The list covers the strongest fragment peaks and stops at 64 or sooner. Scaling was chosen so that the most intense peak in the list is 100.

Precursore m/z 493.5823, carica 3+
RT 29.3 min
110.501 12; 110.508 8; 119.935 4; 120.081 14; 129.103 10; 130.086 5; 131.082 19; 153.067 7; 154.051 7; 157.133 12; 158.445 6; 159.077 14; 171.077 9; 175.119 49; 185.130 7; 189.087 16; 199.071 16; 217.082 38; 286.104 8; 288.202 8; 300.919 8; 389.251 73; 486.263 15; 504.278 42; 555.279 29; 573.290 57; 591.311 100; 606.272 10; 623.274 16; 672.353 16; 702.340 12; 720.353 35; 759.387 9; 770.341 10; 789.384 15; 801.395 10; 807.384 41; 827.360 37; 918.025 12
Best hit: KLDESVSESDTIR
Confidence in the match: firm, 99%
Chemical formula: C60H103N17O26; Calculated mass: 1477.7260 Da; Precursor error: -0.6 ppm; Cleavages seen: 8 of 12; Organism: Homo sapiens; Measured neutral mass: 1477.725 Da; Order taken from the database: K1-S5
What each peak is:
110.501 12 none; 110.508 8 none; 119.935 4 none; 120.081 14 none; 129.103 10 none; 130.086 5 none; 131.082 19 none; 153.067 7 none; 154.051 7 none; 157.133 12 none; 158.445 6 none; 159.077 14 none; 171.077 9 none; 175.119 49 y(1); 185.130 7 none; 189.087 16 ES-28 internal; 199.071 16 ES-18 internal; 217.082 38 ES internal; 286.104 8 none; 288.202 8 y(2); 300.919 8 none; 389.251 73 y(3); 486.263 15 none; 504.278 42 y(4); 555.279 29 b(5)-18; 573.290 57 b(5); 591.311 100 y(5); 606.272 10 none; 623.274 16 none; 672.353 16 b(6); 702.340 12 y(6)-18; 720.353 35 y(6); 759.387 9 b(7); 770.341 10 none; 789.384 15 none; 801.395 10 none; 807.384 41 y(7); 827.360 37 none; 918.025 12 none

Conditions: Derived from Homo sapiens. These are HCD spectra.